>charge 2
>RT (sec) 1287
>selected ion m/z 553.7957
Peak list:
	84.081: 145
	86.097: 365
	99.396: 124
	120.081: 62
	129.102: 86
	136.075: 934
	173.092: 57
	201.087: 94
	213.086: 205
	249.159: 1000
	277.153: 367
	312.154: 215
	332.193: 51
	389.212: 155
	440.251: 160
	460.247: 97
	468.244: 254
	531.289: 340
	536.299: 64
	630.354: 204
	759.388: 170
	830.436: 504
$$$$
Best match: YLAEVAAGNAK
Confidence: 99%
PTMs: none | Calculated monoisotopic mass: 1105.5768 Da | Precursor mass error: +0.1 ppm | Cleavages seen: 7 of 10 | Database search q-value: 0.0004 | Residues the ladder does not order: Y1-L2, N9-K11
Fragment annotation:
332.193  y3
389.212  y4
460.247  y5
531.289  y6
630.354  y7
759.388  y8
830.436  y9
277.153  b2
129.102  y1-18
249.159  a2
173.092  int AE-28
201.087  int AE
84.081  imm(K-17)
86.097  imm(L/I)
136.075  imm(Y)

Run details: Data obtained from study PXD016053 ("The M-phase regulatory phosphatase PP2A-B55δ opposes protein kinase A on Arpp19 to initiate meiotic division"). Sample origin: Xenopus laevis. Digested with trypsin. Which instrument? Q Exactive Plus.